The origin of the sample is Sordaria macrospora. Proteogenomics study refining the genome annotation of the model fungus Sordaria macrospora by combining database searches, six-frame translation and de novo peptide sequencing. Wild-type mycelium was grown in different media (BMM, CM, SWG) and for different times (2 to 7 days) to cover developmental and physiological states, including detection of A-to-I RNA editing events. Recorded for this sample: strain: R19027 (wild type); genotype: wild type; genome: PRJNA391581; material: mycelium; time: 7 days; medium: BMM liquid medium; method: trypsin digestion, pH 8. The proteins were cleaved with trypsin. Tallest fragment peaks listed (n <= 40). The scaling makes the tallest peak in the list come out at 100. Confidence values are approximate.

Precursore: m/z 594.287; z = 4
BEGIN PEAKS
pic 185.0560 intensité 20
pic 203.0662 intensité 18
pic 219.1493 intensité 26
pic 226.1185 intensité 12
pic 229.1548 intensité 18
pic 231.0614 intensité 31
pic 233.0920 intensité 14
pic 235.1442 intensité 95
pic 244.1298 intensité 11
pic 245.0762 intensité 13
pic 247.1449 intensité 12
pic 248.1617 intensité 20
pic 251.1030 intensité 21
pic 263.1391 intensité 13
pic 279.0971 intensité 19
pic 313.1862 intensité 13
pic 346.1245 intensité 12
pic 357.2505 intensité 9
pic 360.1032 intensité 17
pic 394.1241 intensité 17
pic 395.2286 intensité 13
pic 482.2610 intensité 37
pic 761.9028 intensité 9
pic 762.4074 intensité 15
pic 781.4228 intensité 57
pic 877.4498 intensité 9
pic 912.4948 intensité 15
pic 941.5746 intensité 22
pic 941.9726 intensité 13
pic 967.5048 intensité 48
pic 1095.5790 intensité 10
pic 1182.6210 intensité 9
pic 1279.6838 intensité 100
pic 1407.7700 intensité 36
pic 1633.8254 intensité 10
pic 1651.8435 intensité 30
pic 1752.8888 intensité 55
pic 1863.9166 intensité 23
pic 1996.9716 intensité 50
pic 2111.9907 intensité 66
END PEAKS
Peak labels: 248.16: y2 +TK, 395.23: y3 +F, 482.26: y4 +S, 781.42: y6 +WL, 967.50: y7 +W, 1182.62: y9 +SK, 1279.68: y10 +P, 1407.77: y11 +K, 761.90: y12++ +D, 1651.84: y13 +E, 1752.89: y14 +T, 1996.97: y16 +DE, 2111.99: y17 +D, 263.14: b2 +VY, 1633.83: y13-H2O, 1863.92: y15-H2O, 235.14: a2, 203.07: int(DD-CO), 231.06: int(DD), 244.13: int(DK), 245.08: int(DE), 251.10: int(YD-CO), 279.10: int(YD), 313.19: int(KPS), 346.12: int(DET), 360.10: int(DDE), 394.12: int(YDD), 762.41: y12++ M+1
Interpretation: VYDDETEDKPSKWWLSFTK (secure)
Elemental formula: C110H156N24O35
Monoisotopic mass: 2373.1165 Da
Explained intensity: 83%
Cleavages seen: 13 of 18
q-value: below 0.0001
Organism: Sordaria macrospora